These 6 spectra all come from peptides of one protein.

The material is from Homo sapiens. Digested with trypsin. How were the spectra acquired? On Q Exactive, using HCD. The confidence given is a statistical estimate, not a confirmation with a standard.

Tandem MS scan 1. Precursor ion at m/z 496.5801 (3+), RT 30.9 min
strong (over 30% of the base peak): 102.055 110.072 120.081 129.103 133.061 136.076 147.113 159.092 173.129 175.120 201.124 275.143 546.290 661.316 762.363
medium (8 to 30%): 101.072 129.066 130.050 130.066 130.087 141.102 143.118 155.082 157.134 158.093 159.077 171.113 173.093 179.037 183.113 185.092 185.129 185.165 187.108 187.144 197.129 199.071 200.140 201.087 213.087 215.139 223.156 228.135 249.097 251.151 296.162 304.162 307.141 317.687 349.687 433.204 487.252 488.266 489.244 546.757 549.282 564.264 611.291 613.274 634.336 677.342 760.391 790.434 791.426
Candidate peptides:
1. KHEAM(ox)ITDLEER	confident
What each peak is:
- 102.06: E immonium
- 110.07: H immonium
- 158.09: y1-NH3
- 175.12: y1
- 304.16: y2
- 307.14: b5++
- 433.20: y3
- 546.29: y4
- 549.28: b5-CH4SO
- 613.27: b5
- 661.32: y5
- 762.36: y6

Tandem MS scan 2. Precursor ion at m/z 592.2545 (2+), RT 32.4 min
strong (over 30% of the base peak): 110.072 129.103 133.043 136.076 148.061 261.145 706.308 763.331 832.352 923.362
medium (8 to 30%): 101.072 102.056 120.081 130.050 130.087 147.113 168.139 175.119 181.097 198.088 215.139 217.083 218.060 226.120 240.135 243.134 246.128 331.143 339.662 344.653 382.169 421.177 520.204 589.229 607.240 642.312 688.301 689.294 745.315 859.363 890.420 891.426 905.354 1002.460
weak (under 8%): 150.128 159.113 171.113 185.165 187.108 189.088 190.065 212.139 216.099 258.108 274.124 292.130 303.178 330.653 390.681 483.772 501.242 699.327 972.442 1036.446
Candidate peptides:
1. KM(ox)EDSVGC(cam)LE	confident
What each peak is:
- 102.06: E immonium
- 130.05: y1-H2O
- 133.04: C(cam) immonium
- 148.06: y1
- 159.11: int SV-CO
- 187.11: int SV
- 190.07: int GC(cam)-CO
- 212.14: b2-CH4SO
- 218.06: int GC(cam)
- 243.13: y2-H2O
- 246.13: int C(cam)L-CO
- 261.15: y2
- 274.12: int C(cam)L
- 331.14: int GC(cam)L
- 344.65: b6-H2O++
- 382.17: b7++
- 421.18: y3
- 520.20: b4
- 589.23: b5-H2O
- 607.24: b5
- 642.31: b6-CH4SO
- 688.30: b6-H2O
- 699.33: b7-CH4SO
- 706.31: b6
- 745.32: b7-H2O
- 763.33: b7
- 859.36: b8-CH4SO
- 905.35: b8-H2O
- 923.36: b8
- 972.44: b9-CH4SO
- 1036.45: b9

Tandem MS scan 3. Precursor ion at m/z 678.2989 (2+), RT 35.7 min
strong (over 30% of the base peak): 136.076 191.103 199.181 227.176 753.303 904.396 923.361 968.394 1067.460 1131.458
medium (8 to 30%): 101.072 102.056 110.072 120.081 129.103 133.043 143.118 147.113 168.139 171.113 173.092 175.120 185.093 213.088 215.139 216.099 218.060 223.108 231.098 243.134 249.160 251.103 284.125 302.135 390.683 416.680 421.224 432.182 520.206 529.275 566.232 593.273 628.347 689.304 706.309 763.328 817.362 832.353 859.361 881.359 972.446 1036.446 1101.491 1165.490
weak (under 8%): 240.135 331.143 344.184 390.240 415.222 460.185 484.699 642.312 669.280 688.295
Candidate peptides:
1. KM(ox)EDSVGC(cam)LETA	confident
What each peak is:
- 102.06: E immonium
- 133.04: C(cam) immonium
- 173.09: y2-H2O
- 191.10: y2
- 302.14: y3-H2O
- 331.14: int GC(cam)L
- 344.18: int LET
- 415.22: y4-H2O
- 460.19: int GC(cam)LE
- 520.21: b4
- 642.31: b6-CH4SO
- 688.30: b6-H2O
- 706.31: b6
- 763.33: b7
- 859.36: b8-CH4SO
- 923.36: b8
- 972.45: b9-CH4SO
- 1036.45: b9
- 1101.49: b10-CH4SO
- 1165.49: b10

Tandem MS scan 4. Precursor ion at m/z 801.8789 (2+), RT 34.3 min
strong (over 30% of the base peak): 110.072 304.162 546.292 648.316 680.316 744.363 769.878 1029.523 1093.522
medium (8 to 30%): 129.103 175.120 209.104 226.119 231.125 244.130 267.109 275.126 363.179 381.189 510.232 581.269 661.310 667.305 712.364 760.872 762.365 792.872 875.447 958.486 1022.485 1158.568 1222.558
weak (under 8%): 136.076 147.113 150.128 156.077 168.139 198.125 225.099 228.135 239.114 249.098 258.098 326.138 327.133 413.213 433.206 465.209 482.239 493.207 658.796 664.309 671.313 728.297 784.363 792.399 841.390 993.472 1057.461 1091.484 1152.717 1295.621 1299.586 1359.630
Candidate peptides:
1. N(deam)KHEAM(ox)ITDLEER	confident
What each peak is:
- 110.07: H immonium
- 175.12: y1
- 226.12: b2-H2O
- 239.11: int HE-CO
- 244.13: b2
- 249.10: int HE-H2O
- 267.11: int HE
- 304.16: y2
- 363.18: b3-H2O
- 381.19: b3
- 433.21: y3
- 482.24: a4
- 493.21: b4-NH3
- 510.23: b4
- 546.29: y4
- 581.27: b5
- 648.32: y11-CH4SO++
- 661.31: y5
- 664.31: b6-CH4SO
- 671.31: y11-H2O++
- 680.32: y11++
- 712.36: y12-CH4SO++
- 744.36: y12++
- 762.37: y6
- 769.88: prec-CH4SO++
- 792.87: prec-H2O++
- 841.39: b7
- 875.45: y7
- 958.49: y8-CH4SO
- 993.47: b9-CH4SO
- 1022.49: y8
- 1029.52: y9-CH4SO
- 1057.46: b9
- 1093.52: y9
- 1158.57: y10-CH4SO
- 1222.56: y10
- 1295.62: y11-CH4SO
- 1299.59: b11
- 1359.63: y11

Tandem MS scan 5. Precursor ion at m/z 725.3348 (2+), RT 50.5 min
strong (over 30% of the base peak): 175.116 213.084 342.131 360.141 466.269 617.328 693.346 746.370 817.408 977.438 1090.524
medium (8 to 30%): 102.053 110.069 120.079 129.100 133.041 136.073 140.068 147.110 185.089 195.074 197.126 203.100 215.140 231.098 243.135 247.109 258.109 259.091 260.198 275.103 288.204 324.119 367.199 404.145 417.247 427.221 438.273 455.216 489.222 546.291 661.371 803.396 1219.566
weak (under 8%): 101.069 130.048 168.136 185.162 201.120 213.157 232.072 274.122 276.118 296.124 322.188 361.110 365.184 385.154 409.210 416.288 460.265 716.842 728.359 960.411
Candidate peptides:
1. ETELC(cam)AEAEELR	confident
What each peak is:
- 102.05: a1
- 215.14: int EL-CO
- 231.10: b2
- 243.14: int EL
- 259.09: int EE
- 274.12: int LC(cam)
- 288.20: y2
- 342.13: b3-H2O
- 360.14: b3
- 409.21: y7++
- 417.25: y3
- 455.22: b4-H2O
- 489.22: y8++
- 546.29: y4
- 617.33: y5
- 728.36: y6-H2O
- 746.37: y6
- 817.41: y7
- 960.41: y8-NH3
- 977.44: y8
- 1090.52: y9
- 1219.57: y10

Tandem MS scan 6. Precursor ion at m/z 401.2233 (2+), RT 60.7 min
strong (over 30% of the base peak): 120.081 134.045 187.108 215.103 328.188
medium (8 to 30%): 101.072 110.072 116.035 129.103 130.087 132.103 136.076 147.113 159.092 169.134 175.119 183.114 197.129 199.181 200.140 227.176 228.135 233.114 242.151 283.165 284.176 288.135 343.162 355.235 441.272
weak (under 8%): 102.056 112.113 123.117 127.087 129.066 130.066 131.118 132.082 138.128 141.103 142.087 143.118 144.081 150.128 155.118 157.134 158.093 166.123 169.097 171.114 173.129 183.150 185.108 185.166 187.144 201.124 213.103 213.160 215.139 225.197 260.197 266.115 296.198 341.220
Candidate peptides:
1. DVLLQVD	fairly confident
What each peak is:
- 101.07: Q immonium
- 116.04: y1-H2O
- 134.05: y1
- 185.17: int VL-CO
- 187.11: a2
- 199.18: int LL-CO
- 200.14: int QV-CO
- 213.16: int VL
- 215.10: b2
- 227.18: int LL
- 228.14: int QV
- 233.11: y2
- 242.15: int LQ
- 328.19: b3
- 341.22: int LQV
- 343.16: y3-H2O
- 355.24: int LLQ
- 441.27: b4

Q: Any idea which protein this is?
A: Myosin-9 (MYH9, P35579).